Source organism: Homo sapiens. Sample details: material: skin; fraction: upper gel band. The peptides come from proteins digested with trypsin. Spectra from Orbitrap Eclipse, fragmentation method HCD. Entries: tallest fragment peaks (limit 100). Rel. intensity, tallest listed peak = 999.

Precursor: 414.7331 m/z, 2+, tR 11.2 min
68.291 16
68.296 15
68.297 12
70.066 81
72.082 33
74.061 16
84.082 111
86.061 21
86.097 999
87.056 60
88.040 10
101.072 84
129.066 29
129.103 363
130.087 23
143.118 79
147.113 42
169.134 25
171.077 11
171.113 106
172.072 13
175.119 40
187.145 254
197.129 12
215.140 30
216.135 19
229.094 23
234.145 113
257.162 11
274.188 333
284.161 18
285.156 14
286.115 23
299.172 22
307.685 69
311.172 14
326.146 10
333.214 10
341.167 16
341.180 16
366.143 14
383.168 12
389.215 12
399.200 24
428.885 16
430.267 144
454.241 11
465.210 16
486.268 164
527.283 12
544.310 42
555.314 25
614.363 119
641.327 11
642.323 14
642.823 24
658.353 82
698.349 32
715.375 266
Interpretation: LGNNPVSK (very strong, 99%)
Mods: none; Molecular formula: C35H61N11O12; Theoretical neutral mass: 827.4501 Da; Mass error: +1.8 ppm; Explained intensity: 67%; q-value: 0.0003; Protein: Apolipoprotein B-100 (APOB, P04114); Position in protein: 1443-1450; Protein's organism: Homo sapiens; Order taken from the database: none
Peaks accounted for:
86.097: imm(L/I)
129.103: y1-H2O
715.375: y7
430.267: y4
234.145: y2
84.082: imm(K-NH3)
171.113: b2
658.353: y6
70.066: imm(P)
143.118: a2
87.056: imm(N)
147.113: y1
544.310: y5
72.082: imm(V)
698.349: y7-NH3
169.134: int. PV-CO
399.200: b4
229.094: int. NN
130.087: y1-NH3
286.115: int. GNN
216.135: y2-H2O
284.161: int. PVS
285.156: b3
311.172: int. NPV
172.072: int. GN
197.129: int. PV
383.168: int. GNNP
527.283: y5-NH3
641.327: y6-NH3
257.162: a3
333.214: y3
326.146: int. NNP